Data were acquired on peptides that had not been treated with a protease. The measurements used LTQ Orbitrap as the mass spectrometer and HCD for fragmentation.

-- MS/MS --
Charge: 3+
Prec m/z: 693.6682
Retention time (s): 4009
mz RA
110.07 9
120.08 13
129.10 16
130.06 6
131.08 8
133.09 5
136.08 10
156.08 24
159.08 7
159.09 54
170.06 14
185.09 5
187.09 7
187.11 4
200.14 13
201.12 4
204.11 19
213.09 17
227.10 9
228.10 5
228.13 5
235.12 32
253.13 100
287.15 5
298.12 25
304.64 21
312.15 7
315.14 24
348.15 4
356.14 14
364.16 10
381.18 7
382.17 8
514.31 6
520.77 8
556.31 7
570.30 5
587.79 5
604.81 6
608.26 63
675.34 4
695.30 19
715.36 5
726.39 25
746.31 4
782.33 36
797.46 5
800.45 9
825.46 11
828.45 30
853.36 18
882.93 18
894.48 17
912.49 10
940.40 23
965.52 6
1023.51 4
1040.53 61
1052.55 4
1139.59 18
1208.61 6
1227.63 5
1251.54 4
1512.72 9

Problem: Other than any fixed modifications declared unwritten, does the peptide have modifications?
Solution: No, none to report.

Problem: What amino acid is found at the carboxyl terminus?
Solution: H, that is, histidine.

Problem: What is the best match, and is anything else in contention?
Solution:
1) WQPRFLPDVSASSPEEPH (prob. 0.99)

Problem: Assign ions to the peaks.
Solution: 253.13 (y2), 608.26 (y5), 1040.53 (b8), 159.09 (imm. W), 782.33 (y7), 235.12 (y2-H2O), 828.45 (b6), 726.39 (int(PRFLPD)), 298.12 (b2-NH3), 315.14 (b2), 156.08 (y1), 940.40 (y9), 304.64 (y5++), 695.30 (y6), 882.93 (y16++), 853.36 (y8), 1139.59 (b9), 213.09 (int(PD)), 356.14 (int(PEE)), 120.08 (imm. F), 364.16 (y3-H2O), 800.45 (a6), 227.10 (int(PE)), 110.07 (imm. H), 131.08 (int(SA-CO)), 520.77 (b8++), 382.17 (y3), 159.08 (int(SA)), 312.15 (int(PDV)), 604.81 (b10-H2O++), 1208.61 (b10-H2O), 514.31 (int(PRFL)), 570.30 (b9++), 185.09 (int(SP)), 715.36 (b5), 287.15 (a2), 187.11 (int(VS)), 348.15 (y6++), 1251.54 (y12)

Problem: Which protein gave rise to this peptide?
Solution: Reticulophagy regulator 2 (RETREG2, Q8NC44), residues 120 to 137.

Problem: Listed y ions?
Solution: y1, y2, y3, y5, y6, y7, y8, y9, y12 and y16.